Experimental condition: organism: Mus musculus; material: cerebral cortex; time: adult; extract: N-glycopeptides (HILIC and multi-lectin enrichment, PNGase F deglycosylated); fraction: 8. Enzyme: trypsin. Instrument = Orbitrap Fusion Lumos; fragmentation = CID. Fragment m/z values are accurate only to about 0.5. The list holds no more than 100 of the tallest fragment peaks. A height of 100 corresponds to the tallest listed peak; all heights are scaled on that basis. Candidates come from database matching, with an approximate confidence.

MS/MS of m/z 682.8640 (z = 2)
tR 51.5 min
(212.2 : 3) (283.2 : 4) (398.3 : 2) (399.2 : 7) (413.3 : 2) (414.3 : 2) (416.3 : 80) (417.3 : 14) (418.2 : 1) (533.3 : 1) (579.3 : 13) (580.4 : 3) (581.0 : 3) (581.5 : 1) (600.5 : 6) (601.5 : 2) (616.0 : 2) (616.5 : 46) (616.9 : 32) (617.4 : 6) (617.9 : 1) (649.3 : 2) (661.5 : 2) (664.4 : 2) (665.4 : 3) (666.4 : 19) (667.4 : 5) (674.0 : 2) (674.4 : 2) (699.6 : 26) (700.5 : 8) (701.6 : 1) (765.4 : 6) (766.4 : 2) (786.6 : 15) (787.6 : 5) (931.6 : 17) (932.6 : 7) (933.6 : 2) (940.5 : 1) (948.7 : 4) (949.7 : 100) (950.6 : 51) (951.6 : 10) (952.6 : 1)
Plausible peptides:
1. (tmt)-LSAVVSYPNAD (90%)
Mods: a TMT 6/10/11-plex tag on the N-terminus
Elemental formula: C58[13C]4H98N13[15N]O20
Matched intensity: 73%
Backbone bonds with an ion: 4 of 10
Neutral mass: 1363.713 Da
Residues the ladder does not order: L1-V4, P8-D11
Marked peaks: {"398.3": "y4-H2O", "399.2": "y4-NH3", "416.3": "y4", "417.3": "y4+i", "579.3": "y5", "580.4": "y5+i", "600.5": "b4", "601.5": "b4+i", "666.4": "y6", "667.4": "y6+i", "674.0": "p-H2O²⁺", "699.6": "b5", "700.5": "b5+i", "765.4": "y7", "766.4": "y7+i", "786.6": "b6", "787.6": "b6+i", "931.6": "b7-H2O", "949.7": "b7", "950.6": "b7+i"}